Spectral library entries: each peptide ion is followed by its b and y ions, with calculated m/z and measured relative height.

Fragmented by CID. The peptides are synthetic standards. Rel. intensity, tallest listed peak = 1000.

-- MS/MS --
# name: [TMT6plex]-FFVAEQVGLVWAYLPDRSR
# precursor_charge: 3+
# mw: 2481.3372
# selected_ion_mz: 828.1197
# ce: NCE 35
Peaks
x = 262.151; h = 40; label = y2
x = 315.670; h = 30; label = y5^2+
x = 372.212; h = 40; label = y6^2+
x = 377.239; h = 140; label = b1
x = 418.252; h = 180; label = y3
x = 453.743; h = 30; label = y7^2+
x = 489.262; h = 60; label = y8^2+
x = 524.307; h = 200; label = b2
x = 533.279; h = 10; label = y4
x = 582.301; h = 170; label = y9^2+
x = 623.375; h = 330; label = b3
x = 630.332; h = 100; label = y5
x = 631.836; h = 60; label = y10^2+
x = 688.378; h = 60; label = y11^2+
x = 694.413; h = 330; label = b4
x = 716.888; h = 120; label = y12^2+
x = 743.416; h = 90; label = y6
x = 766.423; h = 70; label = y13^2+
x = 823.455; h = 40; label = b5
x = 830.452; h = 20; label = y14^2+
x = 894.973; h = 110; label = y15^2+
x = 906.479; h = 70; label = y7
x = 930.492; h = 310; label = y16^2+
x = 951.514; h = 230; label = b6
x = 977.516; h = 80; label = y8
x = 980.026; h = 110; label = y17^2+
x = 1050.582; h = 120; label = b7
x = 1053.560; h = 530; label = y18^2+
x = 1107.604; h = 240; label = b8
x = 1111.104; h = 50; label = b17^2+
x = 1154.620; h = 170; label = b18^2+
x = 1163.596; h = 1000; label = y9
x = 1220.688; h = 140; label = b9
x = 1262.664; h = 30; label = y10
x = 1319.756; h = 190; label = b10
x = 1432.770; h = 20; label = y12
x = 1505.835; h = 20; label = b11
x = 1576.873; h = 30; label = b12
x = 1739.936; h = 10; label = b13
x = 1853.020; h = 20; label = b14

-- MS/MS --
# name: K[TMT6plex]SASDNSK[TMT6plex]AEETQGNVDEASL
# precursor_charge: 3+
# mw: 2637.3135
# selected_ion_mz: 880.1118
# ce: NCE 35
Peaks
x = 419.214; h = 20; label = y4
x = 445.297; h = 30; label = b2
x = 460.238; h = 10; label = b7^2+
x = 516.334; h = 60; label = b3
x = 534.241; h = 70; label = y5
x = 603.366; h = 20; label = b4
x = 633.309; h = 40; label = y6
x = 638.867; h = 250; label = b8^2+
x = 674.385; h = 210; label = b9^2+
x = 718.393; h = 120; label = b5
x = 738.907; h = 390; label = b10^2+
x = 747.352; h = 60; label = y7
x = 803.428; h = 700; label = b11^2+
x = 804.373; h = 180; label = y8
x = 832.436; h = 150; label = b6
x = 853.952; h = 320; label = b12^2+
x = 860.434; h = 40; label = y14^2+
x = 903.950; h = 40; label = y15^2+
x = 917.981; h = 870; label = b13^2+
x = 919.468; h = 210; label = b7
x = 932.432; h = 140; label = y9
x = 946.492; h = 220; label = b14^2+
x = 1003.513; h = 350; label = b15^2+
x = 1018.484; h = 20; label = y17^2+
x = 1033.480; h = 120; label = y10
x = 1053.047; h = 1000; label = b16^2+
x = 1062.000; h = 10; label = y18^2+
x = 1097.519; h = 10; label = y19^2+
x = 1110.561; h = 280; label = b17^2+
x = 1162.522; h = 40; label = y11
x = 1175.082; h = 240; label = b18^2+
x = 1210.601; h = 80; label = b19^2+
x = 1291.565; h = 30; label = y12
x = 1362.602; h = 30; label = y13

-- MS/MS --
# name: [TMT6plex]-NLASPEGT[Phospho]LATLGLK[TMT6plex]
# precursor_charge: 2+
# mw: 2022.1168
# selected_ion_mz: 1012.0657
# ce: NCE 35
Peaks
x = 344.213; h = 140; label = b1
x = 376.276; h = 870; label = y1
x = 457.297; h = 170; label = b2
x = 472.821; h = 1000; label = y7^2+
x = 489.360; h = 170; label = y2
x = 528.334; h = 270; label = b3
x = 546.381; h = 210; label = y3
x = 563.328; h = 40; label = y8^2+
x = 591.838; h = 50; label = y9^2+
x = 615.366; h = 370; label = b4
x = 656.360; h = 70; label = y10^2+
x = 659.465; h = 190; label = y4
x = 704.886; h = 100; label = y11^2+
x = 712.419; h = 70; label = b5
x = 748.402; h = 50; label = y12^2+
x = 760.513; h = 230; label = y5
x = 783.921; h = 100; label = y13^2+
x = 831.550; h = 290; label = y6
x = 840.463; h = 180; label = y14^2+
x = 841.462; h = 230; label = b6
x = 898.483; h = 290; label = b7
x = 944.634; h = 640; label = y7
x = 1079.497; h = 50; label = b8
x = 1125.648; h = 60; label = y8
x = 1182.670; h = 130; label = y9
x = 1192.581; h = 60; label = b9
x = 1263.618; h = 90; label = b10
x = 1311.712; h = 140; label = y10
x = 1364.666; h = 30; label = b11
x = 1408.765; h = 180; label = y11
x = 1477.750; h = 90; label = b12
x = 1495.797; h = 90; label = y12
x = 1534.772; h = 60; label = b13
x = 1566.834; h = 90; label = y13
x = 1647.856; h = 240; label = b14
x = 1679.918; h = 150; label = y14

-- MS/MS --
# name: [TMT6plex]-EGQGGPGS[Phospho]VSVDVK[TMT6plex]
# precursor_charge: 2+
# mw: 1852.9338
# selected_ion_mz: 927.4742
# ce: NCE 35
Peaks
x = 359.213; h = 170; label = b1
x = 376.276; h = 510; label = y1
x = 416.234; h = 100; label = b2
x = 475.344; h = 1000; label = y2
x = 544.293; h = 260; label = b3
x = 590.371; h = 260; label = y3
x = 601.314; h = 140; label = b4
x = 627.321; h = 40; label = y10^2+
x = 655.831; h = 10; label = y11^2+
x = 658.336; h = 280; label = b5
x = 689.440; h = 150; label = y4
x = 719.861; h = 60; label = y12^2+
x = 748.371; h = 60; label = y13^2+
x = 776.472; h = 300; label = y5
x = 812.410; h = 160; label = b7
x = 875.540; h = 510; label = y6
x = 979.408; h = 30; label = b8
x = 1042.538; h = 40; label = y7
x = 1078.477; h = 20; label = b9
x = 1099.560; h = 80; label = y8
x = 1165.509; h = 20; label = b10
x = 1196.613; h = 80; label = y9
x = 1253.634; h = 90; label = y10
x = 1264.577; h = 40; label = b11
x = 1310.656; h = 100; label = y11
x = 1379.604; h = 490; label = b12
x = 1438.714; h = 30; label = y12
x = 1478.673; h = 210; label = b13
x = 1495.735; h = 140; label = y13

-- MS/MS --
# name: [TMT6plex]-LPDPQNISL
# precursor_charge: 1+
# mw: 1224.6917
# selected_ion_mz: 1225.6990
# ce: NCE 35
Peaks
x = 343.254; h = 20; label = b1
x = 440.307; h = 10; label = b2
x = 555.334; h = 1000; label = b3
x = 671.372; h = 170; label = y6
x = 780.445; h = 60; label = b5
x = 883.452; h = 350; label = y8
x = 894.488; h = 190; label = b6
x = 1007.572; h = 450; label = b7
x = 1094.604; h = 150; label = b8

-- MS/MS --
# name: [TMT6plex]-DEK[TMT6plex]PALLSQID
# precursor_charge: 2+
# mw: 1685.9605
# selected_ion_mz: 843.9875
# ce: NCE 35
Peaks
x = 345.197; h = 70; label = b1
x = 474.240; h = 40; label = b2
x = 500.297; h = 90; label = b5^2+
x = 556.839; h = 220; label = b6^2+
x = 613.381; h = 330; label = b7^2+
x = 656.897; h = 130; label = b8^2+
x = 720.927; h = 1000; label = b9^2+
x = 777.469; h = 720; label = b10^2+
x = 831.498; h = 60; label = b3
x = 856.477; h = 10; label = y8
x = 999.588; h = 30; label = b5
x = 1112.672; h = 60; label = b6
x = 1213.735; h = 30; label = y9
x = 1225.756; h = 50; label = b7
x = 1312.788; h = 30; label = b8
x = 1342.778; h = 50; label = y10

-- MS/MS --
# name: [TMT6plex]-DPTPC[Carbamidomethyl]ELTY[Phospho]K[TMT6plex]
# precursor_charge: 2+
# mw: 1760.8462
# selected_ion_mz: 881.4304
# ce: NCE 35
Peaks
x = 345.197; h = 1000; label = b1
x = 376.276; h = 200; label = y1
x = 442.250; h = 20; label = b2
x = 543.298; h = 310; label = b3
x = 561.759; h = 30; label = y6^2+
x = 610.285; h = 160; label = y7^2+
x = 619.305; h = 200; label = y2
x = 640.350; h = 40; label = b4
x = 660.809; h = 20; label = y8^2+
x = 709.335; h = 120; label = y9^2+
x = 720.353; h = 170; label = y3
x = 800.381; h = 50; label = b5
x = 833.437; h = 890; label = y4
x = 929.424; h = 150; label = b6
x = 962.480; h = 40; label = y5
x = 1042.508; h = 90; label = b7
x = 1122.510; h = 60; label = y6
x = 1143.555; h = 50; label = b8
x = 1219.563; h = 560; label = y7
x = 1320.611; h = 110; label = y8
x = 1386.585; h = 40; label = b9
x = 1417.664; h = 600; label = y9

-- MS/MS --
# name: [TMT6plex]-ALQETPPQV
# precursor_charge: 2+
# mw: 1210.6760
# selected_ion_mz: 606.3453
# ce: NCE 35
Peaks
x = 343.198; h = 30; label = y3
x = 414.291; h = 10; label = b2
x = 440.250; h = 860; label = y4
x = 541.298; h = 50; label = y5
x = 542.350; h = 30; label = b3
x = 671.393; h = 60; label = b4
x = 772.440; h = 1000; label = b5
x = 869.493; h = 10; label = b6

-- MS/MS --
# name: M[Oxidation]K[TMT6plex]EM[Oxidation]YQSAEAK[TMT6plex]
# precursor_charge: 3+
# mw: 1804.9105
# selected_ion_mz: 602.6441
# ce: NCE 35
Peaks
x = 317.675; h = 10; label = b3^2+
x = 367.716; h = 20; label = y5^2+
x = 376.276; h = 610; label = y1
x = 391.193; h = 50; label = b4^2+
x = 431.745; h = 60; label = y6^2+
x = 447.313; h = 650; label = y2
x = 472.725; h = 140; label = b5^2+
x = 505.301; h = 110; label = b2
x = 513.277; h = 90; label = y7^2+
x = 536.754; h = 920; label = b6^2+
x = 576.355; h = 950; label = y3
x = 580.270; h = 1000; label = b7^2+
x = 586.795; h = 170; label = y8^2+
x = 615.788; h = 560; label = b8^2+
x = 634.343; h = 60; label = b3
x = 647.393; h = 380; label = y4
x = 651.316; h = 40; label = y9^2+
x = 680.310; h = 440; label = b9^2+
x = 715.828; h = 410; label = b10^2+
x = 734.425; h = 480; label = y5
x = 781.379; h = 70; label = b4
x = 829.945; h = 10; label = y10^2+
x = 862.483; h = 50; label = y6
x = 944.442; h = 60; label = b5
x = 1025.547; h = 20; label = y7
x = 1072.500; h = 20; label = b6